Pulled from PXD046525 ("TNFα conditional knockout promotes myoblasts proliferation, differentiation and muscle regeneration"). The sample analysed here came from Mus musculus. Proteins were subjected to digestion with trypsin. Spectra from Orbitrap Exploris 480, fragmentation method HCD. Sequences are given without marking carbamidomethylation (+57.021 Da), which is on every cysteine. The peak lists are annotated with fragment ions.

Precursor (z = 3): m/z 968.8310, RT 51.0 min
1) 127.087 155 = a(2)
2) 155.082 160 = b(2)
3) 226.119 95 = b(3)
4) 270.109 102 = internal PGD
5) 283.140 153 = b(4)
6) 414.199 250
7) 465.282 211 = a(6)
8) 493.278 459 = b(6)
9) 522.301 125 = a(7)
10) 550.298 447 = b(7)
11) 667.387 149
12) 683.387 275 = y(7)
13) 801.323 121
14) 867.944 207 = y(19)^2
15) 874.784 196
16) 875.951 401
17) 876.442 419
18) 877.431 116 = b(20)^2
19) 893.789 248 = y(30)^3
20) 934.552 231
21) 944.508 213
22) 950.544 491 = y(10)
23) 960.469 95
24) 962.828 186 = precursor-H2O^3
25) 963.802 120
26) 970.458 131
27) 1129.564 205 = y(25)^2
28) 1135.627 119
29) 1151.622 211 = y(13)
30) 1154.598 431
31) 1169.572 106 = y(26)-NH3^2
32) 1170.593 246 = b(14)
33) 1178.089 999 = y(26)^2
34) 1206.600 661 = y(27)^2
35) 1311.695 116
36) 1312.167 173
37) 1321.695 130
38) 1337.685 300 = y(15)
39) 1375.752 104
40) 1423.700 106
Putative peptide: GPAGPIGPP[Oxidation]GPAGQPGDKGEGGSPGLP[Oxidation]GIAGPR [20%]; GPAGPIGPP[Oxidation]GPAGQPGDKGEGGSP[Oxidation]GLPGIAGPR [15%]
Same sequence; the site is what is uncertain.
Observed mass: 2903.471 Da